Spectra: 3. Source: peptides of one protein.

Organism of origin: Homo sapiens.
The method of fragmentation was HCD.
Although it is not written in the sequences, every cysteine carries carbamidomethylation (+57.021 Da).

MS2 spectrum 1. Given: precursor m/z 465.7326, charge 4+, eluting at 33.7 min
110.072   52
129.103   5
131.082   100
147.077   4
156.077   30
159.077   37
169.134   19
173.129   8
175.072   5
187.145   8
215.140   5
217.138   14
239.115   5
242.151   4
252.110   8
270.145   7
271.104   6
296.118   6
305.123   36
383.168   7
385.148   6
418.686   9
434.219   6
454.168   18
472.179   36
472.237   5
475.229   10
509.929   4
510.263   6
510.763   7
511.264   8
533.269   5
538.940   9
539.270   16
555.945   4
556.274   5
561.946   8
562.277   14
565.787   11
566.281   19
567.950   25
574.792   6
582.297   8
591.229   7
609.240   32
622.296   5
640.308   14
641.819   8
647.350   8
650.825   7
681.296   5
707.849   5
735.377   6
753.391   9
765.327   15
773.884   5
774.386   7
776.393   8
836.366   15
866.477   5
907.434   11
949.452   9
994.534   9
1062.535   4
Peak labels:
mz,ion
110.07,Imm-H
131.08,a2
147.08,internal SS-CO
156.08,y1
159.08,b2
175.07,internal SS
187.15,internal TI-CO
215.14,internal TI
239.12,internal HT
242.15,internal LAG
252.11,internal NH
271.10,y2
296.12,y5-H2O²⁺
305.12,y5²⁺
383.17,y7²⁺
385.15,y3
418.69,y8²⁺
434.22,y12³⁺
454.17,y4-H2O
472.18,y4
472.24,y13³⁺
475.23,y9²⁺
509.93,y14³⁺
510.26,y14³⁺ isotope
538.94,y15³⁺
539.27,y15³⁺ isotope
567.95,y16³⁺
582.30,y11²⁺
591.23,y5-H2O
609.24,y5
641.82,y12-H2O²⁺
650.83,y12²⁺
707.85,y13²⁺
765.33,y7
836.37,y8
949.45,y9
1062.54,y10
ID: SASSLNHTILAGVHSNDH
Conf.: near certain
Not ruled out: none in contention

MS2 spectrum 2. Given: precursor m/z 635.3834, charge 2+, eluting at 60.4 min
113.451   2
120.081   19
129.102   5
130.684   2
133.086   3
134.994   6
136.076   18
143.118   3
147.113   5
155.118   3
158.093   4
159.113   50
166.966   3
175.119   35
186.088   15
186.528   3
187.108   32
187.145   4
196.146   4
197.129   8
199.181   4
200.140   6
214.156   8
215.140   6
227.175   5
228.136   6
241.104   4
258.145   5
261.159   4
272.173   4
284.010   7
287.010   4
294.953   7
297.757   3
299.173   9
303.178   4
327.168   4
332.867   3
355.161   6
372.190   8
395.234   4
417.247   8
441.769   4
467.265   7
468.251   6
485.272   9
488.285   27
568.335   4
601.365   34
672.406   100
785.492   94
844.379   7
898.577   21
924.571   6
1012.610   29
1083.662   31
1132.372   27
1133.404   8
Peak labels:
mz,ion
158.09,y1-NH3
159.11,a2
175.12,y1
186.09,internal AN
187.11,b2
199.18,internal LL-CO
200.14,internal NL-CO
227.18,internal LL
228.14,internal NL
258.15,b3
299.17,internal ANL
355.16,b4-NH3
372.19,b4
417.25,y3
467.27,b5-H2O
468.25,b5-NH3
485.27,b5
488.29,y4
601.37,y5
672.41,y6
785.49,y7
898.58,y8
1012.61,y9
1083.66,y10
ID: SVANLLAIAIER
Conf.: near certain
Not ruled out: none in contention

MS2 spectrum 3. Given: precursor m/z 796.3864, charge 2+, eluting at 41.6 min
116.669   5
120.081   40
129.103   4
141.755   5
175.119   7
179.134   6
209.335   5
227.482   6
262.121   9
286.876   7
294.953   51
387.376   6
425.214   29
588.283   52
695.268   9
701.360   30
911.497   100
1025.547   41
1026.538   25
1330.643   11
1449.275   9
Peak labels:
mz,ion
120.08,Imm-F
175.12,y1
262.12,b2
425.21,y3
588.28,y4
701.36,y5
911.50,y7
1025.55,y8
1330.64,y11
ID: FNSAM(ox)NPIIYSYR
Conf.: near certain
Not ruled out: none in contention

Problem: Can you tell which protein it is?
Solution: Lysophosphatidic acid receptor 1 (LPAR1, Q92633).

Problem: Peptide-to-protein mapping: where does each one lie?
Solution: SVANLLAIAIER (135-146), FNSAMNPIIYSYR (302-314), SASSLNHTILAGVHSNDH (344-361).

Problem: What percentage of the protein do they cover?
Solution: Out of 364 residues, 43; that is 12%.